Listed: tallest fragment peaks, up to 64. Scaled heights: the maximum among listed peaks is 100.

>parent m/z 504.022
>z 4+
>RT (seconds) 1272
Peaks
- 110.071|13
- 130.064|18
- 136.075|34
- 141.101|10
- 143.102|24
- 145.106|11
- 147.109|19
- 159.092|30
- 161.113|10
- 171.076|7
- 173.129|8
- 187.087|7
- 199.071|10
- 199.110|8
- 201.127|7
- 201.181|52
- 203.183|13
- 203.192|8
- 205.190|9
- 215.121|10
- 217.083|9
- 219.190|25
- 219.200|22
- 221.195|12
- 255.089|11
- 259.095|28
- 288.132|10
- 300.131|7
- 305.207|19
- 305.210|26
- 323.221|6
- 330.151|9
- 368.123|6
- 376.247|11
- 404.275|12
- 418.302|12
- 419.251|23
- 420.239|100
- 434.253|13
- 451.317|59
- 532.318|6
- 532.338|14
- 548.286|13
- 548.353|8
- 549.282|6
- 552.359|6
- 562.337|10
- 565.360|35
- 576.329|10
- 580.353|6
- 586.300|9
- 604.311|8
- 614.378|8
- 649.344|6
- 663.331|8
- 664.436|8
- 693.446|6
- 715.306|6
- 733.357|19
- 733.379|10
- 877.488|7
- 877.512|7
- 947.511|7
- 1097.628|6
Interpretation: (itraq8)-DPSEITWDTVNK(itraq8)
Confidence: very high
Chemical formula: C75[13C]14H141N21[15N]2O29; Theoretical neutral mass: 2012.0676 Da; Intensity explained: 31%; Bond coverage: 6 of 11; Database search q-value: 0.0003; Measured neutral mass: 2012.059 Da
Labelled peaks: 159.09 = imm. W; 305.21 = whole tag; 420.24 = b1; 451.32 = y1; 565.36 = y2; 576.33 = a3; 664.44 = y3; 733.36 = b4; 947.51 = b6

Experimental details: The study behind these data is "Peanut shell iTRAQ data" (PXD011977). Taxon: Arachis hypogaea. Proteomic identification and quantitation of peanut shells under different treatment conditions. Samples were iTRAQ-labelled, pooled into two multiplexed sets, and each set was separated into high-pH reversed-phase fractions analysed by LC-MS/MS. Proteins were proteolysed with trypsin. Spectra were acquired on TripleTOF 5600.